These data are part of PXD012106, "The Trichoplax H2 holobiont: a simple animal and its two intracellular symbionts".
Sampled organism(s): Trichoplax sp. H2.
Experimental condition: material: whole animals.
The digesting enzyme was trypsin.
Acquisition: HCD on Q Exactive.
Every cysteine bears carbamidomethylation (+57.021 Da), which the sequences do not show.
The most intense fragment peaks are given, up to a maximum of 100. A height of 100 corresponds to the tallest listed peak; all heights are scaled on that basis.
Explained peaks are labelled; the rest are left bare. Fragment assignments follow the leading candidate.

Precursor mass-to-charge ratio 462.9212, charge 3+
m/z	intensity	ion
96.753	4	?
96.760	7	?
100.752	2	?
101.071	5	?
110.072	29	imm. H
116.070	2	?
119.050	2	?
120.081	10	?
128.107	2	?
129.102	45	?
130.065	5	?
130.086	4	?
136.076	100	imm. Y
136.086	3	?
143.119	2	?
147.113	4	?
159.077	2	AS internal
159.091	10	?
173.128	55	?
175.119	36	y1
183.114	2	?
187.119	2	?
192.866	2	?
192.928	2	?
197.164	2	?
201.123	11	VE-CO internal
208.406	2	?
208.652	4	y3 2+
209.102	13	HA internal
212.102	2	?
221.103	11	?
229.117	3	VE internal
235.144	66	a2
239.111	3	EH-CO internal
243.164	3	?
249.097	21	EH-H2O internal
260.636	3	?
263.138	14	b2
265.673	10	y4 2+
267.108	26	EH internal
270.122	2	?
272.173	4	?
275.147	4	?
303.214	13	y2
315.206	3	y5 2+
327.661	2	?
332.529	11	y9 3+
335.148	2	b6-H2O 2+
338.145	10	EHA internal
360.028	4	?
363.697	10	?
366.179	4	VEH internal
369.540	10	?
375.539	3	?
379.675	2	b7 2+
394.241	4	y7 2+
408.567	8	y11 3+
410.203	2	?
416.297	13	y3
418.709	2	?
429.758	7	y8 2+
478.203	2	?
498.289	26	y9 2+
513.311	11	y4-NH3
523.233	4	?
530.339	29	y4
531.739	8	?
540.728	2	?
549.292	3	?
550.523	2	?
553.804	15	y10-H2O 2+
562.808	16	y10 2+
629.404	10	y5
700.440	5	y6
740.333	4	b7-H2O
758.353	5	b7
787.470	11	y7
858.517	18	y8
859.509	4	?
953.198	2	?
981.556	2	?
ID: YVEHASAVNIKR - high
Modified residues: none
Molecular formula: C61H99N19O18
Bond coverage: 11 of 11
Protein: Aldehyde dehydrogenase domain-containing protein (TRIADDRAFT_23891, B3RW19)
Observed mass: 1385.742 Da